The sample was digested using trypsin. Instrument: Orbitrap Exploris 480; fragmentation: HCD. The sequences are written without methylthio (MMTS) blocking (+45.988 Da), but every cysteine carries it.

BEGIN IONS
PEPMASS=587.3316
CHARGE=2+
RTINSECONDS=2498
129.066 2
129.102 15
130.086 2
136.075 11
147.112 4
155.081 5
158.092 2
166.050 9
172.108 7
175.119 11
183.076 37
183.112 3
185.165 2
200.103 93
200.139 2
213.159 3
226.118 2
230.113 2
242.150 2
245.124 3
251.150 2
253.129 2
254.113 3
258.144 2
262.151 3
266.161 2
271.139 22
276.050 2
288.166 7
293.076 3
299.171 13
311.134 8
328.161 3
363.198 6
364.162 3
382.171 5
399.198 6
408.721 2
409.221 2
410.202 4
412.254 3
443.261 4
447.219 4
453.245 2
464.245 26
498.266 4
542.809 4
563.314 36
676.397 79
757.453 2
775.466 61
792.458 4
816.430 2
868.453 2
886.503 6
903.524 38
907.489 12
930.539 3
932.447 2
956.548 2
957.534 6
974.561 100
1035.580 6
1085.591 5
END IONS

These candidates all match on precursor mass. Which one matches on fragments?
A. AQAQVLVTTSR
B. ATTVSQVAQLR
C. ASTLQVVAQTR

Answer A: AQAQVLVTTSR. b and y ion matches: 13 for A, 1 for B and 1 for C.

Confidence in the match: near certain, 99%
Identified fragments: 158.092: y1-NH3, 172.108: a2, 175.119: y1, 183.076: b2-NH3, 185.165: VL-CO internal, 200.103: b2, 213.159: VL internal, 245.124: y2-NH3, 253.129: b3-H2O, 254.113: b3-NH3, 262.151: y2, 271.139: b3, 299.171: AQV internal, 328.161: QAQ internal, 363.198: y3, 382.171: b4-NH3, 399.198: b4, 412.254: AQVL internal, 443.261: y8-H2O++, 447.219: y4-NH3, 464.245: y4, 498.266: b5, 542.809: y10-H2O++, 563.314: y5, 676.397: y6, 757.453: y7-H2O, 775.466: y7, 886.503: y8-NH3, 903.524: y8, 956.548: y9-H2O, 957.534: y9-NH3, 974.561: y9, 1085.591: y10-NH3